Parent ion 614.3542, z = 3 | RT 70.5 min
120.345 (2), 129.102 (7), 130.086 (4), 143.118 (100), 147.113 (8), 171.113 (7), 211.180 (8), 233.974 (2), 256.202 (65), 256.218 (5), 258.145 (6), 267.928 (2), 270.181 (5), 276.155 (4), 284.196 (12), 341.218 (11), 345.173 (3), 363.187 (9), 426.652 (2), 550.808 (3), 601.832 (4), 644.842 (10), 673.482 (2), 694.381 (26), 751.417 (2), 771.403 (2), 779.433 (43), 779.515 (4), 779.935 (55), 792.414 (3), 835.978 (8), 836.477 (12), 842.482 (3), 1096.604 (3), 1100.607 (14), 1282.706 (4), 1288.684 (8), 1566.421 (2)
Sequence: [Carbamidomethyl]-LLGIVSTPVRANTVSEK, 80%
Observed mass: 1840.041 Da
Ions assigned: y1-H2O at 129.10; y1-NH3 at 130.09; a1 at 143.12; y1 at 147.11; b1 at 171.11; a2 at 256.20; y2-H2O at 258.15; int(GIV) at 270.18; y2 at 276.16; b2 at 284.20; b3 at 341.22; y3-H2O at 345.17; y3 at 363.19; y10 2+ at 550.81; y12 2+ at 644.84; y13 2+ at 694.38; y15 2+ at 779.43; y15 2+ 13C at 779.94; y16 2+ at 835.98; y16 2+ 13C at 836.48; y10 at 1100.61; y12 at 1288.68

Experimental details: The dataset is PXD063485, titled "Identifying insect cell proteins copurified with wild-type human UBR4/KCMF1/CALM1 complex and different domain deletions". Sampled organism(s): Trichoplusia ni. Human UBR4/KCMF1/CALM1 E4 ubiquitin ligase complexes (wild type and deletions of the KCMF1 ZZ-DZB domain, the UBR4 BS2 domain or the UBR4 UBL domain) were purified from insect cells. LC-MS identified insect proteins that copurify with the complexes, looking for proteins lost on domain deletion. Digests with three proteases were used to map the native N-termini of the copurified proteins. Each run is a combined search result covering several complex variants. The sample: strain: High Five cells; material: purified recombinant human UBR4/KCMF1/CALM1 complex with copurified insect proteins; extract: HisTrap affinity and size-exclusion purification. The protein sample was treated with trypsin for digestion. Precursors were fragmented using HCD; instrument: Orbitrap Exploris 480.